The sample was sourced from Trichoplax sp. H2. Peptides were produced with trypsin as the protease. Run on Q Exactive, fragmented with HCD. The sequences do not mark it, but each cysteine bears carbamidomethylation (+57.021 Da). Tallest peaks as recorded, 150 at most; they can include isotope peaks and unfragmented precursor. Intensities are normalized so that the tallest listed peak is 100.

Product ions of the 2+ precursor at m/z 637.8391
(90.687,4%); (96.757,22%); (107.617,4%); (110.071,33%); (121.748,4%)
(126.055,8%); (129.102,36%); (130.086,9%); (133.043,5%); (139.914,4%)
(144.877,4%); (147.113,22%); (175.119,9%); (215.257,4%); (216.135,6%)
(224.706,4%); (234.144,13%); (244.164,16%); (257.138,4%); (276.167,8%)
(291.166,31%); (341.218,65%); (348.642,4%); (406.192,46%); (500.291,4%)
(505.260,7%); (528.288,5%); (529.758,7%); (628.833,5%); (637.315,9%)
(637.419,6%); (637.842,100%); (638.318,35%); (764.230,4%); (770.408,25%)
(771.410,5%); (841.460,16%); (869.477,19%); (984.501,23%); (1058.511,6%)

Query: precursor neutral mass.
With 1.00728 as the proton mass, (m/z − 1.00728) × 2 = 1273.664 Da.

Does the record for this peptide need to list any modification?
Yes, report deamidation on N9.

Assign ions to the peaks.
{"129.102": "y1-H2O", "130.086": "y1-NH3", "147.113": "y1", "216.135": "y2-H2O", "234.144": "y2", "291.166": "y3", "341.218": "internal-QVL", "406.192": "y4", "500.291": "a5", "505.260": "y5", "528.288": "b5", "628.833": "precursor-H2O 2+", "637.842": "precursor 2+", "770.408": "b7", "771.410": "b7 iso1", "869.477": "b8", "984.501": "b9"}

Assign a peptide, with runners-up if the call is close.
RSGQVLEVN(+0.98)GSK
Estimated probability: 99%

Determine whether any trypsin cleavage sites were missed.
1 missed, following R1.